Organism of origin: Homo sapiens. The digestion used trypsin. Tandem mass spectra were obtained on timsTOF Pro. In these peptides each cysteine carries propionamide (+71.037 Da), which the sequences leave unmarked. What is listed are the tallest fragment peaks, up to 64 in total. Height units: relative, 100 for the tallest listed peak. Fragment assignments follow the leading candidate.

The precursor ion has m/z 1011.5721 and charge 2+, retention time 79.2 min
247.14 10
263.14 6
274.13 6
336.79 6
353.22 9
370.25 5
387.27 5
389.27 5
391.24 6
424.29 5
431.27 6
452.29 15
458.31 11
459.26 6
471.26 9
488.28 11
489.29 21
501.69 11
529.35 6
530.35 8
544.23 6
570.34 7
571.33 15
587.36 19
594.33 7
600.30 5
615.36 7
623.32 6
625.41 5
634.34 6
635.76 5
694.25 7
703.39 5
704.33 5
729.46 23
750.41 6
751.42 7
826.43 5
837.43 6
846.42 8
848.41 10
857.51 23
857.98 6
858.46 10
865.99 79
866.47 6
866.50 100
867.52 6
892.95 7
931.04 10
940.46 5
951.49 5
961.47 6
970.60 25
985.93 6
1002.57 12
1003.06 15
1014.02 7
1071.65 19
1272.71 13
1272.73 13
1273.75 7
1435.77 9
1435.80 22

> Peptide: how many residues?
Residues: 18.

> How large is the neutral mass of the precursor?
2021.130 Da, i.e. (m/z − 1.00728) × 2.

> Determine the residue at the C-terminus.
Arginine, written R.

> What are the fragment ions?
y3 387.27
y4 458.31
y5 529.35
y7 729.46
y8 857.51
y9 970.60
y10 1071.65
y12 1272.73
y13 1435.80
y16²⁺ 865.99
b4 488.28
b5 587.36
b6 750.41
b8 951.49
y3-NH3 370.25
y6-NH3 625.41
b4-NH3 471.26
b5-NH3 570.34
b16-NH3²⁺ 866.47
precursor-H2O²⁺ 1002.57
precursor-NH3²⁺ 1003.06
internal VY 263.14
internal KPVV 424.29
y16²⁺ M+1 866.50

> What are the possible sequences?
YKPVVYSNTIQSLAAIVR
Probability: 99%
Competing matches: n/a

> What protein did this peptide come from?
Guanine nucleotide-binding protein G(o) subunit alpha (GNAO1, P09471), residues 69 to 86.